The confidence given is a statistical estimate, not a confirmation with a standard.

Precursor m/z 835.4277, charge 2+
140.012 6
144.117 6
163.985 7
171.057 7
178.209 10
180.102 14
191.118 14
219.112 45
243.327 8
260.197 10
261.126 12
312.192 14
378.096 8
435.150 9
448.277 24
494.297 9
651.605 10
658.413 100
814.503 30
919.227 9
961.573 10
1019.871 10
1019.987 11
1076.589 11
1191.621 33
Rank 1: FALM[Oxidation]DDFGVPITSLK [0.99]
PTMs: oxidation on M4
Molecular formula: C77H120N16O23S
Calculated monoisotopic mass: 1668.8433 Da
Precursor error: -1.5 ppm
Share of listed intensity explained: 75%
Cleavages seen: 8 of 14
Measured neutral mass: 1668.841 Da
Residues whose order the peaks leave open: F1-A2, L3-M4, G8-V9, P10-I11, T12-S13, L14-K15
Explained peaks:
140.012 6 unassigned
144.117 6 unassigned
163.985 7 unassigned
171.057 7 unassigned
178.209 10 unassigned
180.102 14 unassigned
191.118 14 a2
219.112 45 b2
243.327 8 unassigned
260.197 10 y2
261.126 12 internal-LM[Oxidation]
312.192 14 internal-PIT
378.096 8 internal-M[Oxidation]DD
435.150 9 internal-DDFG
448.277 24 y4
494.297 9 unassigned
651.605 10 unassigned
658.413 100 y6
814.503 30 y8
919.227 9 unassigned
961.573 10 y9
1019.871 10 unassigned
1019.987 11 unassigned
1076.589 11 y10
1191.621 33 y11

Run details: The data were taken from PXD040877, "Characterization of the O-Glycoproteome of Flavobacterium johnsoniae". Sample: Flavobacterium johnsoniae UW101. Recorded for this sample: strain: UW101; extract: SDS-PAGE gel bands, trypsin digest. Digestion of the proteins employed trypsin. Acquired on Orbitrap Fusion Lumos.